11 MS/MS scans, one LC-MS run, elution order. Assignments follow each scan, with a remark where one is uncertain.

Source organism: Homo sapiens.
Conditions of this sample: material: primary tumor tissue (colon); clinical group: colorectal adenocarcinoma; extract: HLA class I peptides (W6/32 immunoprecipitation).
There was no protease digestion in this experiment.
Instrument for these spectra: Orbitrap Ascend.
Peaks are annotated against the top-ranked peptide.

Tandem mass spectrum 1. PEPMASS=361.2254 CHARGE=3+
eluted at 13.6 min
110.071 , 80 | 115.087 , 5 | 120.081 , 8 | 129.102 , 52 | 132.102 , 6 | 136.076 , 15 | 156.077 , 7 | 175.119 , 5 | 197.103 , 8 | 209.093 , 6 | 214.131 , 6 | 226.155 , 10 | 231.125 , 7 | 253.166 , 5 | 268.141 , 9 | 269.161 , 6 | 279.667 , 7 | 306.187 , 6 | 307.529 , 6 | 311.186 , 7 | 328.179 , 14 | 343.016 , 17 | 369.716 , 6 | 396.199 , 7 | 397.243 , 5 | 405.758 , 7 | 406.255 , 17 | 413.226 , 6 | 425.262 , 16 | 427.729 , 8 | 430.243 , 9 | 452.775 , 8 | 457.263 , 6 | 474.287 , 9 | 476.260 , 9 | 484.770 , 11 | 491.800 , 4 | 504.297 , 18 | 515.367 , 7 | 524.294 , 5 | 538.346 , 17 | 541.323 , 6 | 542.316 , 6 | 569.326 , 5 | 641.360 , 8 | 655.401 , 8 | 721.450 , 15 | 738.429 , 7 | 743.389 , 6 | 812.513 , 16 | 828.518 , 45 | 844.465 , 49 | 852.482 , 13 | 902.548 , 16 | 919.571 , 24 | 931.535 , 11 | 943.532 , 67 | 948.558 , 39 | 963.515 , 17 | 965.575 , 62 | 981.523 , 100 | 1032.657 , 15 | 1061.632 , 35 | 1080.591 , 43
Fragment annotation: -
Assignment: no reliable match

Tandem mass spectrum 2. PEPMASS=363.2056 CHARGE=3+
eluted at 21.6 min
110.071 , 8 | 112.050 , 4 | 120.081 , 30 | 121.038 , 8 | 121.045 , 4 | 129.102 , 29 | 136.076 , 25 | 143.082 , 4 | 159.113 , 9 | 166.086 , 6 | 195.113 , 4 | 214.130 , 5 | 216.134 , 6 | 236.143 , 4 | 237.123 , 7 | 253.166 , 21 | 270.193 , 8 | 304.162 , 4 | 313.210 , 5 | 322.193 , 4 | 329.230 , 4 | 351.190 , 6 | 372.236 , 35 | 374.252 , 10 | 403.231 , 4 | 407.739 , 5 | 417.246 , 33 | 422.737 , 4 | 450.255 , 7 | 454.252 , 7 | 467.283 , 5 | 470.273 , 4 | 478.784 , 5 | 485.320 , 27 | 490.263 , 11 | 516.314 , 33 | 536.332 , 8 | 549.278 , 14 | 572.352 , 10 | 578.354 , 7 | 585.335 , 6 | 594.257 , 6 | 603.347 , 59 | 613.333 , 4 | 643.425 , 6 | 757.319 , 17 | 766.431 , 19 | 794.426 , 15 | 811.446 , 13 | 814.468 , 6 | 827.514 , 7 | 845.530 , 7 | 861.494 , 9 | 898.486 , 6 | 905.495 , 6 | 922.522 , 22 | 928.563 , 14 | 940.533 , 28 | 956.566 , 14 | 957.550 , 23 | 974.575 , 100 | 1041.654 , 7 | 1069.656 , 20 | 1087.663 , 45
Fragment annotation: -
Assignment: unidentified
Part of the spectrum fits: IRSKSVREL [z=3] - b2 270.193, y3 417.246, b4 485.320, y4 516.314, b5 572.352, y5 603.347, b8 956.566, y8 974.575

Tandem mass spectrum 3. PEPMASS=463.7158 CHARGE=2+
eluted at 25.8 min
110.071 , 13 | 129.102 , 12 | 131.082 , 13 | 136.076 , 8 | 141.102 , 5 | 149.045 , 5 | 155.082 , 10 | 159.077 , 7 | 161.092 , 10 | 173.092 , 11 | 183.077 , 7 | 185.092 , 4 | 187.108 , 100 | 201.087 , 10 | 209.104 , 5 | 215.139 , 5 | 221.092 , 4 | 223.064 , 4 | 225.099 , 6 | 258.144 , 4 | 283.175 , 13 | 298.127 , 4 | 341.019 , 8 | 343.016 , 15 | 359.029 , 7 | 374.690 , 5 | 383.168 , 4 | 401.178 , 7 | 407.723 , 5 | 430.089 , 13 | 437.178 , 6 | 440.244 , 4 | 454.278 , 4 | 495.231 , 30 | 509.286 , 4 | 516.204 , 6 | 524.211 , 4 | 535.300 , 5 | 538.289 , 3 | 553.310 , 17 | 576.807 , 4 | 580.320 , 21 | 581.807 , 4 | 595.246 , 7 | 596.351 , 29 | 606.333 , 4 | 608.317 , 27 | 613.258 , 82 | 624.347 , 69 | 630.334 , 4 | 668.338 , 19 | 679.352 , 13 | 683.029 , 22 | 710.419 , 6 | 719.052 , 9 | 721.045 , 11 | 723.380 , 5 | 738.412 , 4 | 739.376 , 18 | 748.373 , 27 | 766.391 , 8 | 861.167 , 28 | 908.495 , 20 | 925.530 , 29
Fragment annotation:
y4 401.178
y5 +D 516.204
y6 +P 613.258
b2 +EA 201.087
y2-H2O 159.077
y4-H2O 383.168
y6-H2O 595.246
y6-H2O²⁺ 298.127
b2-H2O 183.077
a2 173.092
immonium H 110.071
Assignment: EALPDSHSA
Probability: 95%
Not ruled out: n/a
Calculated monoisotopic mass: 925.4141 Da
Error: +3.2 ppm
Intensity explained: 18%
Protein's organism: Homo sapiens

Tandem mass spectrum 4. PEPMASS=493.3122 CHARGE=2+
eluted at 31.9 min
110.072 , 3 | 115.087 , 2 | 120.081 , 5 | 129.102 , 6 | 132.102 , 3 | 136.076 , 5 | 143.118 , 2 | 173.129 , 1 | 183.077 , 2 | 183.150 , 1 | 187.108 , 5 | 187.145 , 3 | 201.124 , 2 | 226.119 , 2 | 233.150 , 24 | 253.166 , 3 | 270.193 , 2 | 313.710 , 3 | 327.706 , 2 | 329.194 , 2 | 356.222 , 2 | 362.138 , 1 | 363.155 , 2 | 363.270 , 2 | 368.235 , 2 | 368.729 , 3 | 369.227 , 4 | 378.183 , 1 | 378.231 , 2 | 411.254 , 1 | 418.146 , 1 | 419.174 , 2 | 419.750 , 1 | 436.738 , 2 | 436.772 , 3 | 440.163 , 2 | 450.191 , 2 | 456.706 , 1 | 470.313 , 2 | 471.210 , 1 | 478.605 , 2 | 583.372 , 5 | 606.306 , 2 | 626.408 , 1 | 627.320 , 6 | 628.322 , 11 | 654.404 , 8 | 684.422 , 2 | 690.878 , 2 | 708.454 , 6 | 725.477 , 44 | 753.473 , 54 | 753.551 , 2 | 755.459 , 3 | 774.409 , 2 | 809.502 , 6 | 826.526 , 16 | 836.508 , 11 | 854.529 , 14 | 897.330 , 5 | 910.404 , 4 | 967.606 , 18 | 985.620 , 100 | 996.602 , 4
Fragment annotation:
y1 +L 132.102
y2 +T 233.150
y8²⁺ 436.772
b2 +IR 270.193
b5 +KGQ 583.372
b6 +A 654.404
b6²⁺ 327.706
b7 +V 753.473
b8 +T 854.529
b2-NH3 253.166
b7-H2O²⁺ 368.235
b7-NH3²⁺ 368.729
b8-H2O 836.508
a6 626.408
a7 725.477
a8 826.526
precursor 985.620
Assignment: IRKGQAVTL
Probability: 95%
Not ruled out: n/a
Calculated monoisotopic mass: 984.6080 Da
Error: +1.9 ppm
Intensity explained: 66%
Protein's organism: Homo sapiens

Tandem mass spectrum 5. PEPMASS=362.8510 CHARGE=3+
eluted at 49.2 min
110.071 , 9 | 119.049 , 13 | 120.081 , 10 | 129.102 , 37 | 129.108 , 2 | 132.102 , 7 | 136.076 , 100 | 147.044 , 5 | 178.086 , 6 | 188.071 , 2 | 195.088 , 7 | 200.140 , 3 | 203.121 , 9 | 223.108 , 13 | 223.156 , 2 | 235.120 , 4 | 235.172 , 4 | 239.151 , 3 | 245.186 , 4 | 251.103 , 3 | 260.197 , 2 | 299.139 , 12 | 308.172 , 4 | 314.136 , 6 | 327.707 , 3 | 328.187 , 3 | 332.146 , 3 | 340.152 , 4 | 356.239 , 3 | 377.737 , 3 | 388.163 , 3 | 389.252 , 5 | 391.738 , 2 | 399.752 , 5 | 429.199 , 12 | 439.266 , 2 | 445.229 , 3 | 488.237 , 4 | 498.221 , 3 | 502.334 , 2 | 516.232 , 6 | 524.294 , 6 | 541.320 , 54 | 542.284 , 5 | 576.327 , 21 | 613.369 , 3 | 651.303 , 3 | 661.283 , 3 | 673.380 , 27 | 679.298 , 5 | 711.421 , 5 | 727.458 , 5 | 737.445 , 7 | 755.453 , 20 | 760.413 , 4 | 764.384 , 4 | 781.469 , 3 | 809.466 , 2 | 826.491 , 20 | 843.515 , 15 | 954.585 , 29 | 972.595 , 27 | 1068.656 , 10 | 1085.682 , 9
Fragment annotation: -
Assignment: unidentified

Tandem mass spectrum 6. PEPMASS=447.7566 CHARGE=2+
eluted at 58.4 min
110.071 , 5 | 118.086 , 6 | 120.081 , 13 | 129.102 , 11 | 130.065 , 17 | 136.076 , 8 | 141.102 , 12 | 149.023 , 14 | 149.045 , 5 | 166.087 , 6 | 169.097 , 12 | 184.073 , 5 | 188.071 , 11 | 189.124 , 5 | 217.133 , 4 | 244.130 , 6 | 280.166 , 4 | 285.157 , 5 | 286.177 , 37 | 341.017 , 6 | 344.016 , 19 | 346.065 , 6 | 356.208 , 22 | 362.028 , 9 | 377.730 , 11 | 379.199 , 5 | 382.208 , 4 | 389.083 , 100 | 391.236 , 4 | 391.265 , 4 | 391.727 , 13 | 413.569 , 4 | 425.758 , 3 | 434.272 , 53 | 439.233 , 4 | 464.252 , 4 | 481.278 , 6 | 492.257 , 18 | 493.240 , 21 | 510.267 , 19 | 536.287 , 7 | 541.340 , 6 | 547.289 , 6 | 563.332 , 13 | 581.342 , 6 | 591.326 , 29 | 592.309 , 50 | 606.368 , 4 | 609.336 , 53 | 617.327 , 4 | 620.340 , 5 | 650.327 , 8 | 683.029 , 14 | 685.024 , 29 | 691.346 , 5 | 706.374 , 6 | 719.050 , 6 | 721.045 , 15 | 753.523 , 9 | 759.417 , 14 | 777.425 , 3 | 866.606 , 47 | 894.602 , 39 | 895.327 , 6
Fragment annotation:
y1 +V 118.086
y2 +A 189.124
y3 +P 286.177
b5 510.267
b6 +V 609.336
b8 +PA 777.425
b4-NH3 379.199
b5-H2O 492.257
b5-NH3 493.240
b6-H2O 591.326
b6-NH3 592.309
b8-H2O 759.417
a6 581.342
internal VAN 285.157
internal PVAN 382.208
internal PVANV 481.278
Assignment: QPVANVPAV
Probability: 85%
Not ruled out: n/a
Calculated monoisotopic mass: 893.4971 Da
Error: +1.8 ppm
Intensity explained: 31%

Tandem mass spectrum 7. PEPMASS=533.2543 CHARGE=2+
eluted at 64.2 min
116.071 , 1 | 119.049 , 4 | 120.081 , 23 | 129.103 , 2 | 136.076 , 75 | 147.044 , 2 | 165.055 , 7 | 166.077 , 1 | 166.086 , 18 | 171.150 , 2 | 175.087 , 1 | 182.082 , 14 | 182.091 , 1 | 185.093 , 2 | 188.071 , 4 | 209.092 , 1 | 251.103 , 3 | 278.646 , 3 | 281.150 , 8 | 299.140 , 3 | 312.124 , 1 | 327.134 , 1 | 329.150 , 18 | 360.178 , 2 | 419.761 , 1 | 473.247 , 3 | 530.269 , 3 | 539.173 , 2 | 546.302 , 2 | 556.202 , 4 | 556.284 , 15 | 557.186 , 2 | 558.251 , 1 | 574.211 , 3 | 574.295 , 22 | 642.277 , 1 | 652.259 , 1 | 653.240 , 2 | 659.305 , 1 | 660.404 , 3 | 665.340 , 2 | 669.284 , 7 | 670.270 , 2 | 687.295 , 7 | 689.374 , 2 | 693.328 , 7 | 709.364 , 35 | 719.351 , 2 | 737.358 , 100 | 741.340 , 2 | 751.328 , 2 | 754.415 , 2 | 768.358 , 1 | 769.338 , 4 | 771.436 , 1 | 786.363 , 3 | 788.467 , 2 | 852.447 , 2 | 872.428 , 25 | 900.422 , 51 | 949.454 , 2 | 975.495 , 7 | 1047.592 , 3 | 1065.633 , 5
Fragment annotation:
y1 +F 166.086
y2 +Y 329.150
y6 751.328
b5 473.247
b6 +T 574.295
b7 +Y 737.358
b8 +Y 900.422
b6-H2O 556.284
b6-H2O²⁺ 278.646
b7-H2O 719.351
b7-H2O²⁺ 360.178
a6 546.302
a7 709.364
a8 872.428
internal YY-CO 299.140
internal YY 327.134
immonium F 120.081
immonium Y 136.076
Assignment: RSASATYYF
Probability: 90%
Not ruled out: n/a
Calculated monoisotopic mass: 1064.4927 Da
Error: +1.3 ppm
Intensity explained: 74%
Protein's organism: Homo sapiens

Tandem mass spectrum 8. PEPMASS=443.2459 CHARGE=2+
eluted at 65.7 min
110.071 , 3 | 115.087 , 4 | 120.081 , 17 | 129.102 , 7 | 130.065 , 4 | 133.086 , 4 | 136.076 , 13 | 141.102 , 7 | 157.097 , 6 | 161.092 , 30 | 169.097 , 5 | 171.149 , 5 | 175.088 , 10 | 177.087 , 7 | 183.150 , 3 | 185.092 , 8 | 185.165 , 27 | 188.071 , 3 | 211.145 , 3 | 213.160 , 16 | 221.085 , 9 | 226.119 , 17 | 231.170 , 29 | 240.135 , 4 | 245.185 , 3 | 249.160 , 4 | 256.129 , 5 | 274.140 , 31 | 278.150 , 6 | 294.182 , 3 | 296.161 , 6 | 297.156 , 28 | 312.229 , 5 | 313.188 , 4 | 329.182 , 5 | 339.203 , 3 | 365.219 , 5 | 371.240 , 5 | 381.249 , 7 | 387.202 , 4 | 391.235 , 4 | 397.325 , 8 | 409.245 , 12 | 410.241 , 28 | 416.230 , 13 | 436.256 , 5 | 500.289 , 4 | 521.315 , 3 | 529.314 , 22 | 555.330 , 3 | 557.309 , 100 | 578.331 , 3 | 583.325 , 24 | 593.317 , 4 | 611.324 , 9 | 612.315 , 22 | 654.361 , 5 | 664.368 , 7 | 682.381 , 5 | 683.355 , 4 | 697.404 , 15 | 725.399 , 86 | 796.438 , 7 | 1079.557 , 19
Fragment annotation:
y2 +AA 161.092
y4 +PA 329.182
b2 +IP 211.145
b3 +Q 339.203
b4 +A 410.241
b5 +F 557.309
b6 +P 654.361
b7 +A 725.399
b8 +A 796.438
a2 183.150
a5 529.314
a7 697.404
internal PAA 240.135
internal PQA 297.156
internal AFPA 387.202
internal PQAFPA 612.315
immonium F 120.081
Assignment: IPQAFPAAA
Probability: 95%
Not ruled out: n/a
Calculated monoisotopic mass: 884.4756 Da
Error: +1.9 ppm
Intensity explained: 49%
Protein's organism: Homo sapiens

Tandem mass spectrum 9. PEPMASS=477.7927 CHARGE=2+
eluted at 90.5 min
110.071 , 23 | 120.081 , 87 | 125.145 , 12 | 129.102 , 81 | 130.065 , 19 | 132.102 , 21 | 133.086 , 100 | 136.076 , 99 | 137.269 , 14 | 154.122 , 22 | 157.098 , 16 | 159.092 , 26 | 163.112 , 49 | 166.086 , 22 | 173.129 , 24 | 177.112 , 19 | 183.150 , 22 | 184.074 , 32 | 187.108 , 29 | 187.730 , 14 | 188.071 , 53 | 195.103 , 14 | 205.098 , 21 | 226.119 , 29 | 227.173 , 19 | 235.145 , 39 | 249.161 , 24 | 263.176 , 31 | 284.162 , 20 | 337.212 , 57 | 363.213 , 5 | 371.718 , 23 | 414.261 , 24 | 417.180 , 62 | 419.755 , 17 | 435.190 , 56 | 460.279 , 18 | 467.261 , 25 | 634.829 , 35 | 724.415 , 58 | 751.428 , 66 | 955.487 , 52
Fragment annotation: -
Assignment: no reliable match

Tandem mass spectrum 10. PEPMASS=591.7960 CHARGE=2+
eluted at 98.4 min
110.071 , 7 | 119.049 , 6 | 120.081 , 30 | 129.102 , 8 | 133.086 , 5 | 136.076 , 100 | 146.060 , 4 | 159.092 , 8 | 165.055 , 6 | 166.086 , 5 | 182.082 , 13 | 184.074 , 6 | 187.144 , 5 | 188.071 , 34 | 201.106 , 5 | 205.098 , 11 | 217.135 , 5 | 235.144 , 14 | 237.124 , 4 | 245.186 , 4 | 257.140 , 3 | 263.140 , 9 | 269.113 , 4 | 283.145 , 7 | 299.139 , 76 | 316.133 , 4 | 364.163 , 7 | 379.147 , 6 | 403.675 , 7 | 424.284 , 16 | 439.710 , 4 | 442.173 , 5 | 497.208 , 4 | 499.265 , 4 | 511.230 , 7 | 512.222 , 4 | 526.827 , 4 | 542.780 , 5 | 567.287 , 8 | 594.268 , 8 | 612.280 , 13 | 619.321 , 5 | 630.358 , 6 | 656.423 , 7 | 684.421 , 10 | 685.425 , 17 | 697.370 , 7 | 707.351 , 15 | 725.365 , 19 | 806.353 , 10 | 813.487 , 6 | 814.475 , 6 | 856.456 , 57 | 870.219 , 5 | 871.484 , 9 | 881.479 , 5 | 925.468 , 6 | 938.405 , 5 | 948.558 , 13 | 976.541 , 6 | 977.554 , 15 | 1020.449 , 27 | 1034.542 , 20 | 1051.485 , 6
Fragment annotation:
y2 +LL 245.186
y5 +HFT 630.358
y7 +PE 856.456
b7 938.405
b8 +L 1051.485
a2 299.139
internal PEH 364.163
internal HFTL 499.265
internal PEHF 511.230
internal PEHFT 612.280
internal PEHFTL 725.365
immonium H 110.071
immonium F 120.081
immonium Y 136.076
Assignment: YYPEHFTLL
Probability: 35%
Not ruled out: n/a

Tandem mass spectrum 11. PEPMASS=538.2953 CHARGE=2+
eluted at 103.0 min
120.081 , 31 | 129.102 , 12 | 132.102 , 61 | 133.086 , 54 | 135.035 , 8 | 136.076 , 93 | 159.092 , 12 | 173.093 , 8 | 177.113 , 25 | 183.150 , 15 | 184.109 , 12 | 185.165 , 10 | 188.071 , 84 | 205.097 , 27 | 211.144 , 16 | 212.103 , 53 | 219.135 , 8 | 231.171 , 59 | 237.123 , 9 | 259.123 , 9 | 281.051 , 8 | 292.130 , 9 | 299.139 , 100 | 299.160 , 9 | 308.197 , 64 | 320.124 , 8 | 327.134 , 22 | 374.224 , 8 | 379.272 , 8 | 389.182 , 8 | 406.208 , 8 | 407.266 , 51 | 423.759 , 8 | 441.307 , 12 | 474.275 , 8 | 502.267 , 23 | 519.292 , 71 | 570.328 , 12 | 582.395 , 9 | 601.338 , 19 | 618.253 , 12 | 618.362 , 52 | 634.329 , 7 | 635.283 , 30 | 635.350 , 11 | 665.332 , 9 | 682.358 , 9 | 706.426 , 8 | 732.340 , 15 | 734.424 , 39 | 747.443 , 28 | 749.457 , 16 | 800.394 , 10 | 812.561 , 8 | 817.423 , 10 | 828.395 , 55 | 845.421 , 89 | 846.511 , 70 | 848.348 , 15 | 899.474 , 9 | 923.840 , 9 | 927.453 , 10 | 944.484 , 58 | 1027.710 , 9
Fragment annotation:
y1 +L 132.102
y2 +V 231.171
y4 +PL 441.307
y7 +PNP 749.457
b2 +YY 327.134
b5 +PNP 635.283
b6 +P 732.340
b7 +L 845.421
b8 +V 944.484
b5-NH3 618.253
b7-NH3 828.395
a2 299.139
a7 817.423
internal PPL 308.197
internal PNPP 406.208
internal PPLV 407.266
internal PNPPL 519.292
internal PNPPLV 618.362
immonium Y 136.076
Assignment: YYPNPPLVL
Probability: 80%
Not ruled out: n/a